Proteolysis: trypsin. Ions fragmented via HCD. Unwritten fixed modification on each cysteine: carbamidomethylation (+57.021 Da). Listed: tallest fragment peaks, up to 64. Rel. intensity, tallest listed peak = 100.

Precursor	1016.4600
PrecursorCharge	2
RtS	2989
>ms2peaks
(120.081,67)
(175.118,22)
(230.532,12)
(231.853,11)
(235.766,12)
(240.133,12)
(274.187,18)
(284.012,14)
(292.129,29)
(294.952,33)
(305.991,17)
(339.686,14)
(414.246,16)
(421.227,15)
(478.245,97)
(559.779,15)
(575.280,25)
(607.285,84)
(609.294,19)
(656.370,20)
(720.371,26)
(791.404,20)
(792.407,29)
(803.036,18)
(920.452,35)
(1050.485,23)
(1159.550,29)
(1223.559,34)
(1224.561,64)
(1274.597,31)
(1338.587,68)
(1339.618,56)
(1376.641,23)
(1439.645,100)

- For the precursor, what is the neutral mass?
  It comes to 2030.905 Da, via (m/z − 1.00728) × 2.

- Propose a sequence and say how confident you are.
  1. TSFGSLTDSSEEALEGM(ox)VR - 90%

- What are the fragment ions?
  [(120.08, "imm F"), (175.12, "y1"), (274.19, "y2"), (292.13, "internal SFG"), (414.25, "y4-CH4SO"), (421.23, "y3"), (478.25, "y4"), (575.28, "b6-H2O"), (607.29, "y5"), (656.37, "y6-CH4SO"), (720.37, "y6"), (791.40, "y7"), (920.45, "y8"), (1223.56, "y11"), (1338.59, "y12"), (1439.65, "y13")]

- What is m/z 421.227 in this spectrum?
  That peak, m/z 421.227, is y3: the last 3 residues (MVR), charge 1+.

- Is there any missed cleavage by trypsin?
  None present.